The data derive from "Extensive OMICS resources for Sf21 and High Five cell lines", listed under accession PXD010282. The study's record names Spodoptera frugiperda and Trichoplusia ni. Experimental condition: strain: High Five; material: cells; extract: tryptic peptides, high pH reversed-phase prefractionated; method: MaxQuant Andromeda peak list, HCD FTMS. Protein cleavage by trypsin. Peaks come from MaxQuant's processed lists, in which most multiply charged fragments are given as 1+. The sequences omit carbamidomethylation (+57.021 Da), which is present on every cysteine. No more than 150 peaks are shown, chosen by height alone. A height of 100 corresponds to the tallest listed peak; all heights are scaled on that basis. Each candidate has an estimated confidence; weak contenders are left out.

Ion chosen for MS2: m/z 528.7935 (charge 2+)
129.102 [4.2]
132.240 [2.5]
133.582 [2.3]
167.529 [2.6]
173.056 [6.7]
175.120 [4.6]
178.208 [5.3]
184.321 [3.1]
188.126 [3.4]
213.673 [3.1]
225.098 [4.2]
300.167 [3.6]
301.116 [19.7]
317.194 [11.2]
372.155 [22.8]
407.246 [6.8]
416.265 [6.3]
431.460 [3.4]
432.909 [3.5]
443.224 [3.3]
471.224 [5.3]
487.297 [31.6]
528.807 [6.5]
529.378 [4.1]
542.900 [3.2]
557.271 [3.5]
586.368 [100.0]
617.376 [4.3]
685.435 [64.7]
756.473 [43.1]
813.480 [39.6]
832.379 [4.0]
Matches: {"GDQAVVAVAAR": "almost certain, 99%"}
Error: +0.1 ppm
Explained intensity: 75%
Bonds covered: 8 of 10
Source protein: Trans-1,2-dihydrobenzene-1,2-diol dehydrogenase (LOC113502165, A0A7E5WFA4)
Position in protein: 28-38
Protein's organism: Trichoplusia ni
Neutral mass: 1055.572 Da
Peak identities: b2 = 173.056; y1 = 175.120; y3-NH3 = 300.167; b3 = 301.116; y3 = 317.194; b4 = 372.155; y4 = 416.265; a5 = 443.224; b5 = 471.224; y5 = 487.297; y6 = 586.368; y7 = 685.435; y8 = 756.473